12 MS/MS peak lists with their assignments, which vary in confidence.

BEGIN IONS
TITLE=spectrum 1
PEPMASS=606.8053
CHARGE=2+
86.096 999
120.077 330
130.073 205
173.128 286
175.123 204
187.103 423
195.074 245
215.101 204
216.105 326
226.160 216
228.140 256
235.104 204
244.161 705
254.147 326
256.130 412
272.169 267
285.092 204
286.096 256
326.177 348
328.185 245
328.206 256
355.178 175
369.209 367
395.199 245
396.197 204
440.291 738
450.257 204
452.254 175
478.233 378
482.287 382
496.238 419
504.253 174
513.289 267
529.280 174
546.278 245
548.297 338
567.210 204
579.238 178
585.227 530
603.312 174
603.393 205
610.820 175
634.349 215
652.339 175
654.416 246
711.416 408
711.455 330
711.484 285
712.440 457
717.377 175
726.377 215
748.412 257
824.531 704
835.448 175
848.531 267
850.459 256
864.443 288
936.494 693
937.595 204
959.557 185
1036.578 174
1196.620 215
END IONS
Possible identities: no confident match

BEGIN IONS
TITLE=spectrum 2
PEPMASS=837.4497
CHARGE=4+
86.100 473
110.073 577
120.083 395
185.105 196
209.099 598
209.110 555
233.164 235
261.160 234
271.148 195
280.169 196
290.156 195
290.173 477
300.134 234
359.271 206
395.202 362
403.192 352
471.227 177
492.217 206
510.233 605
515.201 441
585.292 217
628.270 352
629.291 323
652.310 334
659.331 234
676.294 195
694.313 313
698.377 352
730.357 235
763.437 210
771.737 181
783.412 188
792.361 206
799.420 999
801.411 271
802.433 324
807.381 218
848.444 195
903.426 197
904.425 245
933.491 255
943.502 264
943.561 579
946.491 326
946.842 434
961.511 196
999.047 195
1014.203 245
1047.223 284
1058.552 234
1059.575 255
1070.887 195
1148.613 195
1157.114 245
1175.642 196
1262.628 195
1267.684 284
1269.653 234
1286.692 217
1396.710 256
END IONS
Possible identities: no confident match

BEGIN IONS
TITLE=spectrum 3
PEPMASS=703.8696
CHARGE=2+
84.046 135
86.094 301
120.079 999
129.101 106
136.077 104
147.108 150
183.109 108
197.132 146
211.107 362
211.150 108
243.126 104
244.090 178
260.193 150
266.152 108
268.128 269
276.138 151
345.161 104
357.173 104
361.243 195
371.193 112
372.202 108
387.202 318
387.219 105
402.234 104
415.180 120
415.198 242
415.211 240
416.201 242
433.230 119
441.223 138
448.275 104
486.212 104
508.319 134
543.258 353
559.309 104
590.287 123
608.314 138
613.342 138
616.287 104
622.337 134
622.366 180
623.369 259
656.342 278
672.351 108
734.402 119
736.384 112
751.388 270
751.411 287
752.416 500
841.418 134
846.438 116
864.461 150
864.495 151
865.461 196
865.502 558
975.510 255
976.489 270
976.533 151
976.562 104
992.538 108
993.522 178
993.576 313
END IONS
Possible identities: no confident match

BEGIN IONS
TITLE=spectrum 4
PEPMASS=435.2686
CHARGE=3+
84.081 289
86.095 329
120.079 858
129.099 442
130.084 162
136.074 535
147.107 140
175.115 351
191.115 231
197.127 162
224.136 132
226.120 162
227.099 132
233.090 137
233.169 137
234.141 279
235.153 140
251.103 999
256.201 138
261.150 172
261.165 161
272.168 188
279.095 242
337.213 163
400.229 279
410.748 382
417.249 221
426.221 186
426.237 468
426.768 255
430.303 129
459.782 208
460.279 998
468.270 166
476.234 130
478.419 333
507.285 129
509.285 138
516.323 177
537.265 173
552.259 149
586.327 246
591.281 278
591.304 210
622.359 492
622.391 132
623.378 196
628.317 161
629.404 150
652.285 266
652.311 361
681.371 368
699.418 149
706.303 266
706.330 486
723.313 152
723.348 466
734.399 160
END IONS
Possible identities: no peptide assigned

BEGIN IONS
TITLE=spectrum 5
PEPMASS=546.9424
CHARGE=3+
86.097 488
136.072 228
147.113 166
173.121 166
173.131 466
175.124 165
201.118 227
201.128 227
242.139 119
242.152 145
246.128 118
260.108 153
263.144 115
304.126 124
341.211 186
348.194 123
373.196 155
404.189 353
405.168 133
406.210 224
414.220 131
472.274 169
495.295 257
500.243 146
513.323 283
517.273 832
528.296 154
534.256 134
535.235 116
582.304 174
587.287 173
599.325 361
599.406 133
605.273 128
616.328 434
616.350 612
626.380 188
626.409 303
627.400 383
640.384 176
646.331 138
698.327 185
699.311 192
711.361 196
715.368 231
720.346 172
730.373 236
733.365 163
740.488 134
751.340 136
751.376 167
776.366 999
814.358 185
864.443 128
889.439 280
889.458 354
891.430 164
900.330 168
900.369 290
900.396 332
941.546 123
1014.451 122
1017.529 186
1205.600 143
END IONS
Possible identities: no reliable match

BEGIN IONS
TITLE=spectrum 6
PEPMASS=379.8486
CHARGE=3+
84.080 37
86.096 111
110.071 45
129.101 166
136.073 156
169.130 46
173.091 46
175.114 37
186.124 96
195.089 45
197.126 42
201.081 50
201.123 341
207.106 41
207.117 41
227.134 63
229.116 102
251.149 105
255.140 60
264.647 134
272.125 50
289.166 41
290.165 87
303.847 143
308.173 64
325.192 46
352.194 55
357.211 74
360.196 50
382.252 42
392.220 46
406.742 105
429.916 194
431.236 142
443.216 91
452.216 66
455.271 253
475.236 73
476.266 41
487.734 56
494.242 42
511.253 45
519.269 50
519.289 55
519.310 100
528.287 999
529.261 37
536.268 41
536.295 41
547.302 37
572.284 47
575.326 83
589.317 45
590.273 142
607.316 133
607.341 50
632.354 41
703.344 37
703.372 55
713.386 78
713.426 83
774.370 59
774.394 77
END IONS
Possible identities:
- YAEALDYHR (prob. 90%)
Precursor mass error: -1.0 ppm
Protein match: Cell division cycle protein 16 homolog (CDC16, Q13042)
Ion assignments: y1 (175.114), y3 (475.236), y4 (590.273), y5 (703.344), y6 (774.394), y7++ (452.216), y8++ (487.734), y7-H2O++ (443.216), immonium L/I (86.096), immonium H (110.071), immonium Y (136.073)

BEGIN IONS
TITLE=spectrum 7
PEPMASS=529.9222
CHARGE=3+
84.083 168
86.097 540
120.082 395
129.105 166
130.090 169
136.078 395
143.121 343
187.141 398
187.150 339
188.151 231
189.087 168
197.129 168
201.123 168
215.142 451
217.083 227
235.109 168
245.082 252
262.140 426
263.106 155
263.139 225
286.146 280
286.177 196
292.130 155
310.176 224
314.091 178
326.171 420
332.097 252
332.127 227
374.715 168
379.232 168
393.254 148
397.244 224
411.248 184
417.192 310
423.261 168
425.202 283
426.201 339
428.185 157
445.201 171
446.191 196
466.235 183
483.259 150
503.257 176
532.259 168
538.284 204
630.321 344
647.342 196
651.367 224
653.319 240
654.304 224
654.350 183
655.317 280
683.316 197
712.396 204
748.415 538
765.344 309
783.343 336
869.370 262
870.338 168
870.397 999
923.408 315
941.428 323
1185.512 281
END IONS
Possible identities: no reliable match

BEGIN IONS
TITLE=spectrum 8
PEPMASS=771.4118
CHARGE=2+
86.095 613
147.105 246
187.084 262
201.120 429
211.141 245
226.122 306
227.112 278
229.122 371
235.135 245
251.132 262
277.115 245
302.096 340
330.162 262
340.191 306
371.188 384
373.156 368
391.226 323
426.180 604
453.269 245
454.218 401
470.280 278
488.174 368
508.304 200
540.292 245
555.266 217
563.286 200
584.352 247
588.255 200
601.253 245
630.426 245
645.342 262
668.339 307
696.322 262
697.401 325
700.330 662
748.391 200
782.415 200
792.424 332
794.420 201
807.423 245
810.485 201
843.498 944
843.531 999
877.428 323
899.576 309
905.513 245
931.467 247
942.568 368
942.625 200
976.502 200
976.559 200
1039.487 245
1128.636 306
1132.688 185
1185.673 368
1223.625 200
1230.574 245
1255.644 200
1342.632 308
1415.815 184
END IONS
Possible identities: no confident match

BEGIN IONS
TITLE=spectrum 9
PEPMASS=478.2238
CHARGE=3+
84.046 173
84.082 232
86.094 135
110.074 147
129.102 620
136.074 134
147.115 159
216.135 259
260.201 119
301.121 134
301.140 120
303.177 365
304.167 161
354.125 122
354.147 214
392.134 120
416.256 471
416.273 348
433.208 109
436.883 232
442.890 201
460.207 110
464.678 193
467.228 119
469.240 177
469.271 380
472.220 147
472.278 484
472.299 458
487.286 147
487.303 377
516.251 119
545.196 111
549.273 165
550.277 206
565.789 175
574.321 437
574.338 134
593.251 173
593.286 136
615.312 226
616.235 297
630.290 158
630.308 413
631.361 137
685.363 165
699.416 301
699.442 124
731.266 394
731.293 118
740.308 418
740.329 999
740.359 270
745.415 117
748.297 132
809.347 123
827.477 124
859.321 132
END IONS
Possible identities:
- YHDEADQSALQR (prob. 80%)
- something else (prob. 20%)
Ion assignments: y2 (303.177), y3 (416.256), y4 (487.303), y5 (574.338), b4 (545.196), b5 (616.235), b6 (731.266), b7 (859.321), y6-NH3 (685.363), b8-H2O++ (464.678), precursor-H2O+++ (472.220), immonium E-H2O (84.046), immonium L/I (86.094), immonium H (110.074), immonium Y (136.074)

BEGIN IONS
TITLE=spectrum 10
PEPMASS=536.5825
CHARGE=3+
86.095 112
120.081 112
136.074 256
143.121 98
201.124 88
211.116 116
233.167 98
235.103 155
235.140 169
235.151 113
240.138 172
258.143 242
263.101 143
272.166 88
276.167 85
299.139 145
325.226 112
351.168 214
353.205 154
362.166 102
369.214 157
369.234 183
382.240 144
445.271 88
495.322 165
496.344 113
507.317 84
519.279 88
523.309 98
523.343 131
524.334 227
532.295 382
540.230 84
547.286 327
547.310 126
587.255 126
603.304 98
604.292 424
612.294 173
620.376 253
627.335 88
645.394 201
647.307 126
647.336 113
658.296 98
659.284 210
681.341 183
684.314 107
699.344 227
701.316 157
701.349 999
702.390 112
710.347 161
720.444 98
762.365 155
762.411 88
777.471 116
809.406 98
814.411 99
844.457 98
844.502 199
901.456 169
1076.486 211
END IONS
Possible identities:
- ARPATDSFDDYPPR (prob. 35%)
- something else (prob. 65%)
Ion assignments: y4 (532.295), y5 (647.307), b7 (699.344), b2-NH3 (211.116), b5-H2O++ (240.138), b7-H2O (681.341), immonium F (120.081), immonium Y (136.074)

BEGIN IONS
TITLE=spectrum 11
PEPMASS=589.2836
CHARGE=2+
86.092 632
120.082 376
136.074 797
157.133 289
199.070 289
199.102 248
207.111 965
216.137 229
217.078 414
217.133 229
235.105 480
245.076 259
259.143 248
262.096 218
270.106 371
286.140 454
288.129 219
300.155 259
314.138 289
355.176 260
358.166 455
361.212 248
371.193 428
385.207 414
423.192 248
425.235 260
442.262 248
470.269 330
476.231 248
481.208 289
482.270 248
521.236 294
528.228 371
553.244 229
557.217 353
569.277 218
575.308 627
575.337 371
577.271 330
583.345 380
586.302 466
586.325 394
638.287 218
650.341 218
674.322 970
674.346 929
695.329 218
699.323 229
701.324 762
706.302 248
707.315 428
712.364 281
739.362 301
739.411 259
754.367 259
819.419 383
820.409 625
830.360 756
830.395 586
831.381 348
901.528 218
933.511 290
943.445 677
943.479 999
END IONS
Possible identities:
- AYLEDFYTR (prob. 70%)
- something else (prob. 30%)
Ion assignments: y4 (586.302), y5 (701.324), y6 (830.360), y7 (943.445), b2 (235.105), y2-NH3 (259.143), y4-NH3 (569.277), a2 (207.111), immonium F (120.082), immonium Y (136.074)

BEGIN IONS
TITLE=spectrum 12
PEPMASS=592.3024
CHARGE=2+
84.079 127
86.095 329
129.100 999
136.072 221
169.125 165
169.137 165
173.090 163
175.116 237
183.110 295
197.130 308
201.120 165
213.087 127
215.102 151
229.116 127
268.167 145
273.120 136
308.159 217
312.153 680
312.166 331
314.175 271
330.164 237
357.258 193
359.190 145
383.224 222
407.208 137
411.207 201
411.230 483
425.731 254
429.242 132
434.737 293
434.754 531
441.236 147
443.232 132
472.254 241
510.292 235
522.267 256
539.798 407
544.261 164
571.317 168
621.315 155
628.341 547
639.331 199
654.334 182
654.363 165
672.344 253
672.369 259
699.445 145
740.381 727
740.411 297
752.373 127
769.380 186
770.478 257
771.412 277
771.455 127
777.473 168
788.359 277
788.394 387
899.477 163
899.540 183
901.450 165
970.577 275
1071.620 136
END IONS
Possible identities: unidentified

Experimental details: The sample analysed here came from Homo sapiens. Shotgun proteome profiling of a human induced pluripotent stem cell line using a long monolithic silica C18 column without prefractionation. Replicate injections were measured to build a protein database; no experimental comparison is designed. Tryptic peptides from 4 µg cell lysate, injected onto 2 m monolithic silica C18 capillary column (100 µm i.d.), 8 h gradient at 500 nL/min, TripleTOF 5600. enzyme=trypsin. For these measurements the instrument was TripleTOF 5600.